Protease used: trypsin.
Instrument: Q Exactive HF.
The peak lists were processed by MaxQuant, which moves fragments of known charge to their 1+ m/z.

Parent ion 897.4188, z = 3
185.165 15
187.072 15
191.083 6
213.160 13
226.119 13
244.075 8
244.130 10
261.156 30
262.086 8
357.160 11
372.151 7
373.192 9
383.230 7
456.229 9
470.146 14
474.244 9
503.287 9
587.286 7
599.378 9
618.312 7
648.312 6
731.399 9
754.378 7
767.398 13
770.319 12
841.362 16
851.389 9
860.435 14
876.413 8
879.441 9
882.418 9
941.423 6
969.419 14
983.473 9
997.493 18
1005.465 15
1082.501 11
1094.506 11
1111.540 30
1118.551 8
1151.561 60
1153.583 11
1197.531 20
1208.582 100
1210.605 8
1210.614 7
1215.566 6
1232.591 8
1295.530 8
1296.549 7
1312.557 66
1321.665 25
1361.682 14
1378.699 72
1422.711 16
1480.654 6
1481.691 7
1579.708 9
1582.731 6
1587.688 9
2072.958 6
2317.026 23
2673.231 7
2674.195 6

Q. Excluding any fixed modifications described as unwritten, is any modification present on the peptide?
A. No.

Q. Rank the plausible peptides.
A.
#1 DAANFNHAQLDDPAVNHEIDEINK | 99%

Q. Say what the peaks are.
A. 187.072 b(2); 244.130 y(2)-17; 261.156 y(2); 372.151 b(4); 503.287 y(4); 618.312 y(5); 648.312 int. PAVNHE; 731.399 y(6); 770.319 b(7); 841.362 b(8); 860.435 y(7); 941.423 a(9); 969.419 b(9); 997.493 y(8); 1082.501 b(10); 1094.506 b(20)^2; 1111.540 y(9); 1151.561 y(20)-17^2; 1197.531 b(11); 1208.582 y(21)-17^2; 1210.605 y(10); 1215.566 b(22)^2; 1295.530 b(12)-17; 1312.557 b(12); 1361.682 y(12)-17; 1378.699 y(12); 1480.654 b(14); 1579.708 b(15); 2072.958 b(19); 2317.026 b(21)

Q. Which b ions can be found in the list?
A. b2, b4, b7, b8, b9, b10, b11, b12, b14, b15, b19, b20, b21 and b22.